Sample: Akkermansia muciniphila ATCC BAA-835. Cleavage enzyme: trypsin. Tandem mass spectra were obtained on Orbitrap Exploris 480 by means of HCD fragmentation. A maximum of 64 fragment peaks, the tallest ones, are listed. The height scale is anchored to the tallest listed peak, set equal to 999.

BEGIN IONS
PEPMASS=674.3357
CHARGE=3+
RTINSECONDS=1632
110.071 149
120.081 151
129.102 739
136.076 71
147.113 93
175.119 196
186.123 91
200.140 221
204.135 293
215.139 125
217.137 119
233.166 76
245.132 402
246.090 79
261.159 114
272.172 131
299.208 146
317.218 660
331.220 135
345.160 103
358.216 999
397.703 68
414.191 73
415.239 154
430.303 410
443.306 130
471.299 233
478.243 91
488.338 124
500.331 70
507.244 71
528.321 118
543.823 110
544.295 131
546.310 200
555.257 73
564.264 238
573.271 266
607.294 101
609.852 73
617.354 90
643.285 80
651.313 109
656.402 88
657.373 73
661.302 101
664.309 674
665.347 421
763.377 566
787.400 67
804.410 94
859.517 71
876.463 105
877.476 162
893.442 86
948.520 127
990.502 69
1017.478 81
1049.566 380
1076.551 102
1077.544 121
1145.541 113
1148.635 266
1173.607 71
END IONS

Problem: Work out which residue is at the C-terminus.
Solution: R = arginine.

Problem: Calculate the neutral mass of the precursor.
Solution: 2019.985 Da [(m/z − 1.00728) × 3].

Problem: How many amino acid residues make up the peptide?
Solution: Length: 19 residues.

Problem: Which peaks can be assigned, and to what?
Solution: 175.12 (y1); 478.24 (y4); 607.29 (y5); 664.31 (y6); 763.38 (y7); 876.46 (y8); 990.50 (y9); 1077.54 (y10); 661.30 (b6); 1145.54 (b11); 573.27 (b11 2+); 643.29 (b6-H2O); 414.19 (b8-H2O 2+); 507.24 (b10-H2O 2+); 564.26 (b11-H2O 2+); 215.14 (a2); 110.07 (imm(H))

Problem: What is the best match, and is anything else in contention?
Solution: {"EIGHSHPSVSNIVGEMTAR": "high, 99%"}